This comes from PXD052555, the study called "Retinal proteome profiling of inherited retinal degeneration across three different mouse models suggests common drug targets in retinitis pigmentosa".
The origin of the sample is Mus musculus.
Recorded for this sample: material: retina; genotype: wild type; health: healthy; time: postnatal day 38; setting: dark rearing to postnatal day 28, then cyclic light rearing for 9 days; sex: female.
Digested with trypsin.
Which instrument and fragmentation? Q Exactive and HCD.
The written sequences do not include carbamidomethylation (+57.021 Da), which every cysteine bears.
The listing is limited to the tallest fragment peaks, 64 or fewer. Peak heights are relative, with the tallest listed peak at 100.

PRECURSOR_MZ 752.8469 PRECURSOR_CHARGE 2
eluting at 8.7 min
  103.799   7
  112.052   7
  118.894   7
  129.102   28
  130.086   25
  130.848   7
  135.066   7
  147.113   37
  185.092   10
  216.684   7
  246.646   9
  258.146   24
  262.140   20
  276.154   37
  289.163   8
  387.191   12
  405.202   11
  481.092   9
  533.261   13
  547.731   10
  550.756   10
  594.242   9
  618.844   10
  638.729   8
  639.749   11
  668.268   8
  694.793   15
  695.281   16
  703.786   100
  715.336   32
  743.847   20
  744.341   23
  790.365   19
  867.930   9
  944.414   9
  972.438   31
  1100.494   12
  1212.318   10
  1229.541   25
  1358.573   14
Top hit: SPTTRGDAGEQEEK
Probability correct: 99%
PTMs: none; Theoretical neutral mass: 1503.6801 Da; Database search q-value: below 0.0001; Organism: Mus musculus; Order not fixed by the main ion series: S1-P2, R5-D7, A8-E10
Fragment matches:
129.102 y1-H2O
130.086 y1-NH3
147.113 y1
185.092 b2
258.146 a3
276.154 y2
387.191 b4
405.202 y3
533.261 y4
550.756 b11(2+)
715.336 b7
743.847 precursor-H2O(2+)
744.341 precursor-NH3(2+)
790.365 y7
944.414 y9-H2O
972.438 b10
1100.494 b11
1229.541 b12
1358.573 b13